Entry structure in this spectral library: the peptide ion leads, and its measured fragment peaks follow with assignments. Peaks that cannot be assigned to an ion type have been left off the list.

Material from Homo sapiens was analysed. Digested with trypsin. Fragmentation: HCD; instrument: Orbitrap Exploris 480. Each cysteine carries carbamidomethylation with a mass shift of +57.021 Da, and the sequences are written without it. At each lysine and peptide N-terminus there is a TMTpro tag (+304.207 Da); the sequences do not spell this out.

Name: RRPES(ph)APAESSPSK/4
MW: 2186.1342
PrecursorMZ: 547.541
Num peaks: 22
157.097 15 SP-CO internal
185.092 10 SP internal
305.214 7 intact tag
318.206 45 y3^2
417.218 6 b8^3
422.260 21 b4^2
451.320 42 y1
456.771 24 b5-H3PO4^2
492.289 43 b6-H3PO4^2
520.341 7 y2-H2O
538.352 100 y2
540.816 4 b7-H3PO4^2
541.276 20 b6^2
576.335 19 b8-H3PO4^2
617.411 4 b2
625.322 12 b8^2
635.404 55 y3
640.855 25 b9-H3PO4^2
684.372 12 b10-H3PO4^2
689.841 9 b9^2
724.354 7 b10-H2O^2
727.888 14 b11-H3PO4^2
Assignment confidence: confident

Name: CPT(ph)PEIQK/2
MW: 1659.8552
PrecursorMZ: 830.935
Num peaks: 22
209.092 6 PE-H2O internal
227.103 4 PE internal
305.215 25 intact tag
437.250 27 a1
451.320 33 y1
459.784 4 y5^2
465.245 100 b1
561.368 4 y2-H2O
562.353 10 y2-NH3
579.379 32 y2
645.335 67 b3-H3PO4
692.462 24 y3
781.948 40 prec-H3PO4^2
821.509 5 y4
871.432 7 b5-H3PO4
900.547 6 y5-H2O
918.558 69 y5
984.508 5 b6-H3PO4
1001.596 10 y6-H3PO4
1098.648 26 y7-H3PO4
1112.574 4 b7-H3PO4
1196.627 4 y7
Assignment confidence: confident

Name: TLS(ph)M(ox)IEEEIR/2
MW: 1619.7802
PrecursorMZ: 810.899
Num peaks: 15
158.093 13 y1-NH3
175.119 52 y1
271.176 13 y2-NH3
288.203 86 y2
305.214 35 intact tag
406.262 46 b1
417.247 22 y3
519.347 14 b2
546.288 38 y4
588.366 34 b3-H3PO4
761.908 100 prec-H3PO4^2
778.900 33 prec-CH4SO^2
788.416 21 y6
871.454 30 y7-CH4SO
935.450 11 y7
Assignment confidence: confident